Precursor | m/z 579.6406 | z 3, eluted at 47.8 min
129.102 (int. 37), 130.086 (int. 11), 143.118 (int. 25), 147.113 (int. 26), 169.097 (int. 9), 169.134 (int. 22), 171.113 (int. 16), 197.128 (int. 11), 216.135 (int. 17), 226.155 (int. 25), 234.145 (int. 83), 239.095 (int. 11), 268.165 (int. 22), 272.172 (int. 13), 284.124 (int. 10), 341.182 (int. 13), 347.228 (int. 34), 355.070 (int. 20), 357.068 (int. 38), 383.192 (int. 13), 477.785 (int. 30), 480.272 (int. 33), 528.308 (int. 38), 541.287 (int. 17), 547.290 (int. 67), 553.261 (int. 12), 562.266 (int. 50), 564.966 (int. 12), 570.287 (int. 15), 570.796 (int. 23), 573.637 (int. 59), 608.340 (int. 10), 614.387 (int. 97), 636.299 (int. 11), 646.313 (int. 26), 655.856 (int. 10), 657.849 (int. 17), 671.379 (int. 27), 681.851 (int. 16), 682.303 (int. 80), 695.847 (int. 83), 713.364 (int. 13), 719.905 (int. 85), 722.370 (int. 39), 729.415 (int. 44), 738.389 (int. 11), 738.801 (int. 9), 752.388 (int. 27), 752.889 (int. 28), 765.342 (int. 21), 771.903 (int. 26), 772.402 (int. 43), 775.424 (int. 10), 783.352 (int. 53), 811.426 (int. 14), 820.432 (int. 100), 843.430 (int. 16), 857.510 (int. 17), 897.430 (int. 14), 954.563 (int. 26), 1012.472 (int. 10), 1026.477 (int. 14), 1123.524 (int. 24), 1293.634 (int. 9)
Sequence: PPVESGDTPKDPAVISK
Certainty: 99%
Mods: none
Elemental formula: C76H125N19O27
Error: +0.4 ppm
Matched intensity: 77%
Cleavages seen: 13 of 16
Measured neutral mass: 1735.900 Da
Cleavage: one end was not made by the enzyme
Order not shown by the fragments: S5-D7, P12-A13
Peaks accounted for: y1-H2O (129.102), y1-NH3 (130.086), AV-CO internal (143.118), y1 (147.113), PA internal (169.097), PV-CO internal (169.134), AV internal (171.113), PV internal (197.128), y2-H2O (216.135), PK internal (226.155), y2 (234.145), PAV internal (268.165), DPA internal (284.124), PKD internal (341.182), y3 (347.228), DPAV internal (383.192), y9(2+) (477.785), y10(2+) (528.308), y16(3+) (547.290), b11-H2O(2+) (553.261), b11(2+) (562.266), parent-H2O(3+) (573.637), PKDPAV internal (608.340), y6 (614.387), b13(2+) (646.313), y13(2+) (657.849), b7 (682.303), b14(2+) (695.847), y14-H2O(2+) (713.364), y14(2+) (722.370), y7 (729.415), b15(2+) (752.388), b15(2+) iso1 (752.889), b8-H2O (765.342), y15(2+) (771.903), y15(2+) iso1 (772.402), b8 (783.352), y16-H2O(2+) (811.426), y16(2+) (820.432), y8 (857.510), y9 (954.563), b11 (1123.524)

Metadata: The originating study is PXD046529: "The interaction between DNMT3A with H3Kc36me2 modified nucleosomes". The sample was obtained from Homo sapiens. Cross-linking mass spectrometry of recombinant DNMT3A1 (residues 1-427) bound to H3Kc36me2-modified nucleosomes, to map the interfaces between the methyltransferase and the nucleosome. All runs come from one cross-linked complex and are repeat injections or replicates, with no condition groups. The sample: material: recombinant DNMT3A1 (1-427) in complex with H3Kc36me2 nucleosomes; treatment: EDC/sulfo-NHS cross-linking; extract: gel bands above DNMT3A1 1-427, tryptic digest. The peptides come from proteins digested with trypsin. The measurements were made on Orbitrap Fusion Lumos.